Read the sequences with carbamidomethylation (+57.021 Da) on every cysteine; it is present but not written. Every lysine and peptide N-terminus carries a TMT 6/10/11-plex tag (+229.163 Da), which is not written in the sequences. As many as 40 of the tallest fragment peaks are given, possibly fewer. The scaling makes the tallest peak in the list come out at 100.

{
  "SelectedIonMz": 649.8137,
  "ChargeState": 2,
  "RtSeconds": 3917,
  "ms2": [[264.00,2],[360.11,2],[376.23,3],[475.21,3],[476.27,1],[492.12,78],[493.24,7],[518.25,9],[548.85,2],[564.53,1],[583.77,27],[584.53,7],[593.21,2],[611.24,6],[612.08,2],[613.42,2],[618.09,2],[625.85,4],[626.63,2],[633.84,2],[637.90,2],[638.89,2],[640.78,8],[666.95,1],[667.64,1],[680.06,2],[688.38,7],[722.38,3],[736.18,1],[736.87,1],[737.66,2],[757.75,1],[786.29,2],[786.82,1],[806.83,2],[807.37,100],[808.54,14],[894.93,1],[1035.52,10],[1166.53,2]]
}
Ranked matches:
1) YSMPVPMMN: confident
Modified residues: only the fixed ones
Molecular formula: C54[13C]4H92N11[15N]O15S3
Precursor error: +4.4 ppm
Backbone bonds with an ion: 4 of 8
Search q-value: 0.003
From protein: Enolase (eno, P0A6Q1)
Location: 144-152
Precursor neutral mass: 1297.613 Da
Peptide ends: one end was not made by the enzyme
Peaks accounted for:
y2 264.00
y4-17 475.21
y4 492.12
y4 isotope 493.24
b3-18 593.21
b3 611.24
b3 isotope 612.08
precursor-18^2 640.78
y6 688.38
b5 807.37
b5 isotope 808.54
b7 1035.52
b8 1166.53

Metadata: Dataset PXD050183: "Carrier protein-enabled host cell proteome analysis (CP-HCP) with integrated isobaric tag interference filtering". The sample is from Escherichia coli. Proteins were cut into peptides with trypsin. Acquisition: CID on Orbitrap Fusion. Low-resolution MS/MS; allow 0.5 m/z on fragment masses.